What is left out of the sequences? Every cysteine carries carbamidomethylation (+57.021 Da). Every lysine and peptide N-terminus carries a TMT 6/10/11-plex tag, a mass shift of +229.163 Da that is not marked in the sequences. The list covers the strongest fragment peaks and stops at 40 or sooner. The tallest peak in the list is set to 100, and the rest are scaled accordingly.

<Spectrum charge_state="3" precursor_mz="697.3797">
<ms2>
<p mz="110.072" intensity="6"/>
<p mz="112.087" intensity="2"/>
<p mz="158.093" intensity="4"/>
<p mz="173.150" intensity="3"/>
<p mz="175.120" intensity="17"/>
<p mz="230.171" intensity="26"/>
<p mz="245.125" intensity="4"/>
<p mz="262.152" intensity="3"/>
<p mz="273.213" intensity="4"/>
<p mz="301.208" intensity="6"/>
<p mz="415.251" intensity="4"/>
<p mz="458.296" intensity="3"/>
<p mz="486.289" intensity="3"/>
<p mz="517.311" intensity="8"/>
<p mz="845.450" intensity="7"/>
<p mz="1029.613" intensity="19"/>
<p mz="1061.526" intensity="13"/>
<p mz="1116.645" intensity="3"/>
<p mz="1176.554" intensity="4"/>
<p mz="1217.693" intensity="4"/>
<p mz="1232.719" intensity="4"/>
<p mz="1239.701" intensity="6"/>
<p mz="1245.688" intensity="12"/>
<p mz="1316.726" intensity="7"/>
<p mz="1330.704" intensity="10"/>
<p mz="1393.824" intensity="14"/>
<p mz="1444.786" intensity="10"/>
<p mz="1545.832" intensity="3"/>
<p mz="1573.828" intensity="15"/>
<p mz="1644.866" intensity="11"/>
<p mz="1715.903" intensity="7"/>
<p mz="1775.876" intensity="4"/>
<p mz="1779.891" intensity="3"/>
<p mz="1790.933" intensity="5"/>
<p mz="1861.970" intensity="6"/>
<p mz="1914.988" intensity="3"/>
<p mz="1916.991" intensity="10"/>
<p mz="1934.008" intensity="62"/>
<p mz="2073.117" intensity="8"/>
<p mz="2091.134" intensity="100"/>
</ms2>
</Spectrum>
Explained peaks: y1 +R at 175.120 | y2 +S at 262.152 | y5 +AAL at 517.311 | y8 +AQE at 845.450 | y10 +SE at 1061.526 | y11 +D at 1176.554 | b1 +A at 301.208 | b2 +N at 415.251 | b3 +A at 486.289 | b6 +AKD at 1029.613 | b7 +S at 1116.645 | b8 +E at 1245.688 | b9 +A at 1316.726 | b10 +Q at 1444.786 | b11 +E at 1573.828 | b12 +A at 1644.866 | b13 +A at 1715.903 | y1-NH3 at 158.093 | y2-NH3 at 245.125 | a1 at 273.213 | a3 at 458.296 | a8 at 1217.693 | a11 at 1545.832 | immonium R-NH3 at 112.087 | cleaved tag at 230.171
Match: ANAAKDSEAQEAALSR, high, 99%
PTMs: only the fixed ones
Calculated mass: 2089.1169 Da
Explained intensity: 45%
Cleavages seen: 14 of 15
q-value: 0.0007
Species: Homo sapiens

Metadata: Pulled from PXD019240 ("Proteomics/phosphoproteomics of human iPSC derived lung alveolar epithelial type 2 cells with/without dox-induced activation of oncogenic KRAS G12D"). The biological source of the sample is Homo sapiens. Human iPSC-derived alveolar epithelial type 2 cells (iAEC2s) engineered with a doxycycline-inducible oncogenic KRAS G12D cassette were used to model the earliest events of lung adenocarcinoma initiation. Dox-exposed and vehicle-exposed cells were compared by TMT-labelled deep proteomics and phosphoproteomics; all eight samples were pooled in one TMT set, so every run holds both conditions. Recorded for this sample: strain: iPSC line with NKX2-1 GFP and SFTPC tdTomato reporters; material: iPSC-derived alveolar epithelial type 2 cells; genotype: doxycycline-inducible KRAS G12D in AAVS1; extract: whole proteome; tmt mix: doxycycline vs vehicle. Peptides were generated by digestion with trypsin. The instrument was Q Exactive HF-X. Processing: isotope clusters collapsed and converted to charge 1; other peaks left as measured.